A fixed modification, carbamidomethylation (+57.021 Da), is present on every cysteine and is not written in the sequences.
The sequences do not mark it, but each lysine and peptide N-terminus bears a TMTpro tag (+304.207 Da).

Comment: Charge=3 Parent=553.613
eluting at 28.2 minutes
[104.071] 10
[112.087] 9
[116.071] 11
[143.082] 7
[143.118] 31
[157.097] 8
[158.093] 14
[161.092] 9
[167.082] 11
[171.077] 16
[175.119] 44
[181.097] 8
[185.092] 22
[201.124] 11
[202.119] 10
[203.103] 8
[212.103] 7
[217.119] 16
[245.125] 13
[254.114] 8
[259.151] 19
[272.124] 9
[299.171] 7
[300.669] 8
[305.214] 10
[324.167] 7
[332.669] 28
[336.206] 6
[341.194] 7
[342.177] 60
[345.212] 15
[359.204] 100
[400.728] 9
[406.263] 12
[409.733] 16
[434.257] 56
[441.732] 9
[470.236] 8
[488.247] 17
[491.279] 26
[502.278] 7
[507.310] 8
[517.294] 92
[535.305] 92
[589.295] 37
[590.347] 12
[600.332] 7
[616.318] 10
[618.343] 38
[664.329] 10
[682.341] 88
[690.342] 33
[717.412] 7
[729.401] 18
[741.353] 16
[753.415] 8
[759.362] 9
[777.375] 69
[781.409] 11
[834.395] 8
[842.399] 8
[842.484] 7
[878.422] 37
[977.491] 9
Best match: ETM[Oxidation]VTSTTEPSR
Confidence in the match: 99%
PTMs: oxidation on M3
Monoisotopic mass: 1657.8154 Da
Backbone bonds with an ion: 10 of 11
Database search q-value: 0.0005
Precursor neutral mass: 1657.817 Da
Order not shown by the fragments: P10-S11
Peak assignments:
immonium R-NH3 112.09
internal PS-CO 157.10
y1-NH3 158.09
internal PS-H2O 167.08
y1 175.12
internal PS 185.09
internal VT 201.12
internal TT 203.10
y2-NH3 245.13
tag ion 305.21
y3-H2O 341.19
y3-NH3 342.18
y3 359.20
a1 406.26
b1 434.26
y4-H2O 470.24
y4 488.25
a2 507.31
b2-H2O 517.29
b2 535.31
y5 589.30
b3-CH4SO 618.34
b3-H2O 664.33
b3 682.34
y6 690.34
b4-CH4SO 717.41
a4 753.42
y7-H2O 759.36
y7 777.38
b4 781.41
y8 878.42
y9 977.49

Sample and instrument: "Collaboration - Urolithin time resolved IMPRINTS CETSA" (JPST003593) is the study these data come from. This sample is of Homo sapiens origin. Sample conditions: strain: HEK293; material: cells; fraction: 18. The sample was digested using trypsin. Instrument = Q Exactive; fragmentation = HCD.